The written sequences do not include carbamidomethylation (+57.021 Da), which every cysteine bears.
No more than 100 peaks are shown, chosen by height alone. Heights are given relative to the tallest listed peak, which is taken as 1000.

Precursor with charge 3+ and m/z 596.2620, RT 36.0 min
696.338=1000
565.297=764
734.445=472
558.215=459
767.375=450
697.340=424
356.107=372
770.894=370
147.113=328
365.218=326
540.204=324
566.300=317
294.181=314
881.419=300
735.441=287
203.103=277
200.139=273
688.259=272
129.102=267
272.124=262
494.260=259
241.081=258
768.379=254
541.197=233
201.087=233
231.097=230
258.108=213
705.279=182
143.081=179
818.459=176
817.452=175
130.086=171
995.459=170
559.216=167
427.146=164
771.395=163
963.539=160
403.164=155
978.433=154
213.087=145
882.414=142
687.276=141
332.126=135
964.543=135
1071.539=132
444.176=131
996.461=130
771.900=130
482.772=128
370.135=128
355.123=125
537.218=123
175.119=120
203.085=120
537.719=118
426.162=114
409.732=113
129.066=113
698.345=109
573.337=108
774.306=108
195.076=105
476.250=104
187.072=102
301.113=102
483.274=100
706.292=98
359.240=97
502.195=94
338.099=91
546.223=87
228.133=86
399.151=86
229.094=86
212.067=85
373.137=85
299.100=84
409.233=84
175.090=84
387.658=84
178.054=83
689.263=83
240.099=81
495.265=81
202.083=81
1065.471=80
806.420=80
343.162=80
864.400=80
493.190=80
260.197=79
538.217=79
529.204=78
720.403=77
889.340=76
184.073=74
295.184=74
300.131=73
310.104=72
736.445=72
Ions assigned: y1 at 147.113 | y2 at 294.181 | y3 at 365.218 | y4 at 494.260 | y5 at 565.297 | y6 at 696.338 | y7 at 767.375 | y8 at 881.419 | y9 at 995.459 | b2 at 258.108 | b3 at 373.137 | b4 at 444.176 | b5 at 558.215 | b6 at 705.279 | y1-H2O at 129.102 | y1-NH3 at 130.086 | y4-H2O at 476.250 | y9-NH3 at 978.433 | y10-NH3 at 1065.471 | b2-H2O at 240.099 | b2-NH3 at 241.081 | b3-H2O at 355.123 | b3-NH3 at 356.107 | b4-H2O at 426.162 | b4-NH3 at 427.146 | b5-H2O at 540.204 | b6-H2O at 687.276 | b6-NH3 at 688.259 | b7-H2O at 774.306 | int AM-CO at 175.090 | int SN-H2O at 184.073 | int DA at 187.072 | int AE at 201.087 | int SN at 202.083 | int AM at 203.085 | int NN at 229.094 | int AEA at 272.124 | int NNA at 300.131 | int DAN at 301.113 | int MAE at 332.126 | int AMAE at 403.164 | y2 iso1 at 295.184 | y4 iso1 at 495.265 | b5 iso1 at 559.216 | y5 iso1 at 566.300 | b6-NH3 iso1 at 689.263 | y6 iso1 at 697.340 | y6 iso2 at 698.345 | y7 iso1 at 768.379 | y9 iso1 at 996.461
Rank 1: QEDANFSNNAMAEAFK
Est. probability: 99%
Elemental formula: C75H111N21O28S
Mass error: +0.8 ppm
Bond coverage: 14 of 15

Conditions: Proteins were cut into peptides with trypsin. Peptide fragmentation: HCD.